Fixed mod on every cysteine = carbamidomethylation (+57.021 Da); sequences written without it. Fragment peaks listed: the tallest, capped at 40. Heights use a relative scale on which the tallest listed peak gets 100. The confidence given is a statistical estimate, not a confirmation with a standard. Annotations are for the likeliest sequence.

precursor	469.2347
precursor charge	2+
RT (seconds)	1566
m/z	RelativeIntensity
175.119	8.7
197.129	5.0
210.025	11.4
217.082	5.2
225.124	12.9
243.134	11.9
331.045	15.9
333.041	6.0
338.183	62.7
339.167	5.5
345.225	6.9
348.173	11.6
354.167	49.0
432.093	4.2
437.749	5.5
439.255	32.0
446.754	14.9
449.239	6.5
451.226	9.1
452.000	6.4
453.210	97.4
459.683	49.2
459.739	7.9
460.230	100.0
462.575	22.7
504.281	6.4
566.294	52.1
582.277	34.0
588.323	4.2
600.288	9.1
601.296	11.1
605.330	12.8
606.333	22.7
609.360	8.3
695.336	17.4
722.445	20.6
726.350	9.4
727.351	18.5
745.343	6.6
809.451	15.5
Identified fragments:
ion	m/z
y(1) +R	175.119
y(2) +Y	338.183
y(3) +D	453.210
y(4) +L	566.294
y(5) +E	695.336
y(5)^2+	348.173
b(2) +EL	243.134
b(5) +ELD	600.288
y(5)-H2O^2+	339.167
b(2)-H2O	225.124
b(3)-H2O	354.167
b(5)-H2O	582.277
b(6)-H2O	745.343
precursor-H2O^2+	460.230
Sequences that fit: {"ELELDYR": "99%"}
Modified residues: none; Formula: C41H64N10O15; Mass error: -0.4 ppm; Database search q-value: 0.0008; From protein: UDP-N-acetylenolpyruvoylglucosamine reductase (murB, P61431); Organism: Staphylococcus aureus; Residues whose order the peaks leave open: E1-L2

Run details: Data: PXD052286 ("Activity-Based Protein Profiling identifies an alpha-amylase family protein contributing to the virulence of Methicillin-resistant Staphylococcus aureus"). Sampled organism(s): Staphylococcus aureus. The sample: strain: USA300 JE2; material: cells; medium: tryptic soy agar with 100 mM MgCl2; time: 24 h growth; extract: streptavidin enrichment of probe-labelled proteins. The proteins had been digested by trypsin. The instrument in this experiment was LTQ Orbitrap; ions were fragmented by CID.